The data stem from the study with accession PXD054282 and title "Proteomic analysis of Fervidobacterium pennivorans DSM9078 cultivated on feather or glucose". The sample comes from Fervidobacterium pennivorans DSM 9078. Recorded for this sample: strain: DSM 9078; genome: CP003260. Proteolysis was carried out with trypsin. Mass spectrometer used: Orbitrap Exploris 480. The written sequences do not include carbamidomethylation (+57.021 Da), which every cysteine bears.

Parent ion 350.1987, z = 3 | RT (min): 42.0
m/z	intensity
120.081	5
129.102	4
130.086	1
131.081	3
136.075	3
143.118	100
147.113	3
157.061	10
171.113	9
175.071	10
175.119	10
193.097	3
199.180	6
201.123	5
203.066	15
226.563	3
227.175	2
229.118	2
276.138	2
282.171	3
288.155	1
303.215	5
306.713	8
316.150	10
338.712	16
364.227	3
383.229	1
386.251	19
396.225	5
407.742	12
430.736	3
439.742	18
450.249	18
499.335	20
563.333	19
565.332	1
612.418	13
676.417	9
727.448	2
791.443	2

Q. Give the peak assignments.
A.
175.119: y_1
303.215: y_2
450.249: y_3
563.333: y_4
282.171: y_4 2+
676.417: y_5
338.712: y_5 2+
791.443: y_6
396.225: y_6 2+
439.742: y_7 2+
171.113: b_2
386.251: y_3-CH4SO
499.335: y_4-CH4SO
612.418: y_5-CH4SO
306.713: y_5-CH4SO 2+
727.448: y_6-CH4SO
364.227: y_6-CH4SO 2+
407.742: y_7-CH4SO 2+
430.736: y_7-H2O 2+
143.118: a_2
175.071: internal SD-CO
199.180: internal LI-CO
201.123: internal IS
203.066: internal SD
227.175: internal LI
229.118: internal DL
276.138: internal M(+15.99)K
316.150: internal ISD

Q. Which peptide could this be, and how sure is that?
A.
#1 GISDLIM(+15.99)KR	99%